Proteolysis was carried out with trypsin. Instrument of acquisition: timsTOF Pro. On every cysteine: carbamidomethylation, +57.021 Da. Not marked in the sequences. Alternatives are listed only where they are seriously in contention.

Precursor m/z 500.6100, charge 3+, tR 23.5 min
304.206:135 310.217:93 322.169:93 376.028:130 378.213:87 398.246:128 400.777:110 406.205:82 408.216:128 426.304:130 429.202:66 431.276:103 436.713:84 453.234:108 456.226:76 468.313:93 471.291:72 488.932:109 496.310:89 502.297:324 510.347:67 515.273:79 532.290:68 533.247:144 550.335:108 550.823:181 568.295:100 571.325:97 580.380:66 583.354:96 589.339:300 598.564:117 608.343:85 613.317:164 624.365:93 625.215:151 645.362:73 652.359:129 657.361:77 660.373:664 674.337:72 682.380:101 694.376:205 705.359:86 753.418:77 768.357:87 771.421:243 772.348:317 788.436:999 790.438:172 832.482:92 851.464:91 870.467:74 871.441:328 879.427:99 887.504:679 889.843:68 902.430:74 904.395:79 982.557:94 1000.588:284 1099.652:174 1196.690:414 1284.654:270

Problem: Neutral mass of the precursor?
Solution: The calculation (m/z − 1.00728) × 3 returns 1498.808 Da.

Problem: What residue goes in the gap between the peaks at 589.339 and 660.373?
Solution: The difference is 71.034, which corresponds to alanine (A), residue mass 71.037.

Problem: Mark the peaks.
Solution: y4 (431.276) | y6 +SA (589.339) | y7 +A (660.373) | y8 +Q (788.436) | y9 +V (887.504) | y10 +I (1000.588) | y11 +V (1099.652) | y11++ (550.335) | y12 +P (1196.690) | b6 (613.317) | y6-H2O (571.325) | y8-NH3 (771.421) | y9-NH3 (870.467) | b7-H2O (694.376)

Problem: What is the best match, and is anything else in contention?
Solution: TDSPVIVQASAGARK, very high